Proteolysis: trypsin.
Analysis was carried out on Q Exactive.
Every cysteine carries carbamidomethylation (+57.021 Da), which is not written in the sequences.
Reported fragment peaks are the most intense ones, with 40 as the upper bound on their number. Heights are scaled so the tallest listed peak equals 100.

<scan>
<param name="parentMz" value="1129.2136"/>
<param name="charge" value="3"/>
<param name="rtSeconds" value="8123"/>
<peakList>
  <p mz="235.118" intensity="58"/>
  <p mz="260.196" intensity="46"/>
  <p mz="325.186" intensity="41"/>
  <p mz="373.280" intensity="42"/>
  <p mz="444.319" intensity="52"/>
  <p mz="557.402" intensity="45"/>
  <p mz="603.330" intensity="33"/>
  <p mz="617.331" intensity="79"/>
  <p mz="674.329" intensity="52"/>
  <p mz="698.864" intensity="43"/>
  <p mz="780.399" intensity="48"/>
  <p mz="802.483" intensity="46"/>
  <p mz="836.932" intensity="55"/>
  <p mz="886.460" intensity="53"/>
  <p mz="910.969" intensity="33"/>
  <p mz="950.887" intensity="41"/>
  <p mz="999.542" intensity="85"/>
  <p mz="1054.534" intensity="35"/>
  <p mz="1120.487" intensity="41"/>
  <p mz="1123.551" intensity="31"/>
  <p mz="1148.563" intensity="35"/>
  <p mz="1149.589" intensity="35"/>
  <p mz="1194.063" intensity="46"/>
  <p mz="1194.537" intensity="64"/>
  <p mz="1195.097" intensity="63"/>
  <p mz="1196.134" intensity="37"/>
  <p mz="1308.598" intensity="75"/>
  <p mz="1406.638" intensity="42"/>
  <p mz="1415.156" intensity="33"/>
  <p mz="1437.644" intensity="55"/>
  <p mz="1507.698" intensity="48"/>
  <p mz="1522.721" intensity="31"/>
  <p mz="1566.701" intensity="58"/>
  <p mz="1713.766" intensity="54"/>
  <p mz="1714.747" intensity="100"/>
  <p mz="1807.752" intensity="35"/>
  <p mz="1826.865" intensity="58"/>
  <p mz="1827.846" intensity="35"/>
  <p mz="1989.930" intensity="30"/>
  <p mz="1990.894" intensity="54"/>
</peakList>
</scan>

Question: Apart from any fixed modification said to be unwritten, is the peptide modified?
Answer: No reportable modification.

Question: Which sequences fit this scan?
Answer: LTQSKNVDIPHYYLFEECCADNMLALIK (0.99)

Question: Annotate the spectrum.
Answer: int(PH) at 235.118, y2 at 260.196, b3-H2O at 325.186, y3 at 373.280, y4 at 444.319, y5 at 557.402, b11²⁺ at 617.331, int(PHYYL) at 674.329, b12²⁺ at 698.864, b13²⁺ at 780.399, y7 at 802.483, b14²⁺ at 836.932, b8 at 886.460, b9 at 999.542, precursor-NH3³⁺ at 1123.551, y10 at 1148.563, y19²⁺ at 1194.063, y11 at 1308.598, y12 at 1437.644, y13 at 1566.701, y14 at 1713.766, y15 at 1826.865, y16 at 1989.930